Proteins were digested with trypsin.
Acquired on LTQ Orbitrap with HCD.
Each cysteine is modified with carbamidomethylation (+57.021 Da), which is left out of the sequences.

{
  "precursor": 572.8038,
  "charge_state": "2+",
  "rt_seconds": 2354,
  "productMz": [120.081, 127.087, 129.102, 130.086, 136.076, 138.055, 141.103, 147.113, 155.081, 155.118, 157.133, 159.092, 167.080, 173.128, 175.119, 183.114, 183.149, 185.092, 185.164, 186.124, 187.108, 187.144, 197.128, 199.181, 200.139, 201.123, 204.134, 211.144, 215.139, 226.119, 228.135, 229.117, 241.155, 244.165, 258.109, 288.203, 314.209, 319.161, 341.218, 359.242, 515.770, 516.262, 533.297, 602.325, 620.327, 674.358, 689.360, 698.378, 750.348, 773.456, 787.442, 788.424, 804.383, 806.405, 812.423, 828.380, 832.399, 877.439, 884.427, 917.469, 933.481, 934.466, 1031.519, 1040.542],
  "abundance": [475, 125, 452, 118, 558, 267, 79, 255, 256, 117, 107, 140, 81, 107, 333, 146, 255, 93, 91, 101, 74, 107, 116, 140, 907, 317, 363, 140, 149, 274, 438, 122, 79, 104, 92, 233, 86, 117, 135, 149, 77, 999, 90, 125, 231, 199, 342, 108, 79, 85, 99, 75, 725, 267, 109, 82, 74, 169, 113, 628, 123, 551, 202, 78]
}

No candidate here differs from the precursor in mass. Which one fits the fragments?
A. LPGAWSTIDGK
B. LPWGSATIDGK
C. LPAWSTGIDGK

Answer A: LPGAWSTIDGK.

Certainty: 99%
Assigned peaks: 147.113 y1 | 204.134 y2 | 319.161 y3 | 533.297 y5 | 620.327 y6 | 806.405 y7 | 877.439 y8 | 934.466 y9 | 1031.519 y10 | 516.262 y10^2+ | 211.144 b2 | 129.102 y1-H2O | 130.086 y1-NH3 | 186.124 y2-H2O | 187.108 y2-NH3 | 183.149 a2 | 226.119 internal PGA | 159.092 imm W